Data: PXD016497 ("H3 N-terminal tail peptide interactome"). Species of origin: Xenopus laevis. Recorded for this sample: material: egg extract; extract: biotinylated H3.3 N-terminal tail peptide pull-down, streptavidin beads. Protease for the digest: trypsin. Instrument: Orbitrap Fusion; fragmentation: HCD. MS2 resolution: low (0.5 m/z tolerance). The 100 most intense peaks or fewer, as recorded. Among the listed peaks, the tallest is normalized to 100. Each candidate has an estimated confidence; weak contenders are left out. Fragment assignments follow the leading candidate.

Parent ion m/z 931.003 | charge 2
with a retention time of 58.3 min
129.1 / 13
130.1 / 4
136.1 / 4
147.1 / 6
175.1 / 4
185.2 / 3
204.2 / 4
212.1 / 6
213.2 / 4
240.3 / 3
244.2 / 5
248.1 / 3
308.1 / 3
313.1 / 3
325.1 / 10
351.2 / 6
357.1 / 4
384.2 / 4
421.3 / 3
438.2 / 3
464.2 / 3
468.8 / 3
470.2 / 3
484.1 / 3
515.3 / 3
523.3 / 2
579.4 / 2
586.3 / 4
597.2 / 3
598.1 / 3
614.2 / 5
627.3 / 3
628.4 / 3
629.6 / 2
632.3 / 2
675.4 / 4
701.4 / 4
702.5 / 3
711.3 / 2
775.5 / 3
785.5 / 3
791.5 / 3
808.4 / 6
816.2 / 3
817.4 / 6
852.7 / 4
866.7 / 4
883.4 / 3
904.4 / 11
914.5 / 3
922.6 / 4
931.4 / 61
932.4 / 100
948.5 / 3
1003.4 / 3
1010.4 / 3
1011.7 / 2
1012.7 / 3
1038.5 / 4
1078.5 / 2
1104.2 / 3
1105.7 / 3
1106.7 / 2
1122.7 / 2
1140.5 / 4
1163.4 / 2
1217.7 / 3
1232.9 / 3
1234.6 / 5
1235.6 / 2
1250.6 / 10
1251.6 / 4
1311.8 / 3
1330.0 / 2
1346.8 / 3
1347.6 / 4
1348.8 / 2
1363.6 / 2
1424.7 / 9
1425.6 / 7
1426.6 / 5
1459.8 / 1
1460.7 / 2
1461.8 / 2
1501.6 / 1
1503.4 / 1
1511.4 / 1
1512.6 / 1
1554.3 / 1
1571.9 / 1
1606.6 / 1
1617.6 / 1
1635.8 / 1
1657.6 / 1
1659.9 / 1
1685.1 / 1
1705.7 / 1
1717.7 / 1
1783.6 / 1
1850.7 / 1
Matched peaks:
- 147.1: y1+ +K
- 204.2: y2+ +G
- 351.2: y3+ +F
- 464.2: y4+ +L
- 627.3: y5+ +Y
- 1105.7: y9+
- 1346.8: y11+ +IQ
- 1459.8: y12+ +L
- 515.3: b6+
- 1234.6: b12+
- 1657.6: b15+ +YLF
- 129.1: y1-H2O+
- 1685.1: y15-H2O+
- 384.2: b5-H2O+
- 1217.7: b12-NH3+
- 136.1: Imm-Y
- 1106.7: y9+ isotope
- 1235.6: b12+ isotope
Possible identities:
- ASGSVLIQNNHIYLFGK (secure)
Elemental formula: C85H133N23O24; Calculated monoisotopic mass: 1859.9894 Da; Matched intensity: 14%; Protein: Poly(ADP-ribose) polymerase family member 9 L homeolog isoform X1 (parp9.L, A0A1L8EV64); Organism: Xenopus laevis; Measured neutral mass: 1859.991 Da; Residues whose order the peaks leave open: A1-V5, I7-Q8, N9-I12